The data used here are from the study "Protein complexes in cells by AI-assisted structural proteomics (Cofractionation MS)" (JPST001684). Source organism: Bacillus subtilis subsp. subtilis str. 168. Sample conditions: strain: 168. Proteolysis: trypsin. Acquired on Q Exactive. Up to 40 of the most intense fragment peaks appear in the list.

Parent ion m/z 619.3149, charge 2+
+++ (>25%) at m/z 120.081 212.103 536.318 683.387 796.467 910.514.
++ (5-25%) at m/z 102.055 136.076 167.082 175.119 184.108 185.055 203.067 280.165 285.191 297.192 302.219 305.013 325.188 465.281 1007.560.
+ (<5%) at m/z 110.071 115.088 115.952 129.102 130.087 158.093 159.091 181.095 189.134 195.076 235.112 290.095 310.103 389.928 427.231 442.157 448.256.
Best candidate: DDPNIFAYLR[+14.0157] (high, 85%); else something else (very low, 15%)
Formula: C57H84N14O17
Source protein: Trehalose-6-phosphate hydrolase (treA, P39795)
Protein's organism: Bacillus subtilis
Residues whose order the peaks leave open: none
Marked peaks: {"y1": 189.134, "y2": 302.219, "y3": 465.281, "y4": 536.318, "y5": 683.387, "y6": 796.467, "y7": 910.514, "y8": 1007.560, "b4": 442.157, "y2-NH3": 285.191, "y3-NH3": 448.256, "b3-H2O": 310.103, "a2": 203.067, "internal PN-CO": 184.108, "internal PN": 212.103, "internal PNI": 325.188, "immonium F": 120.081, "immonium Y": 136.076}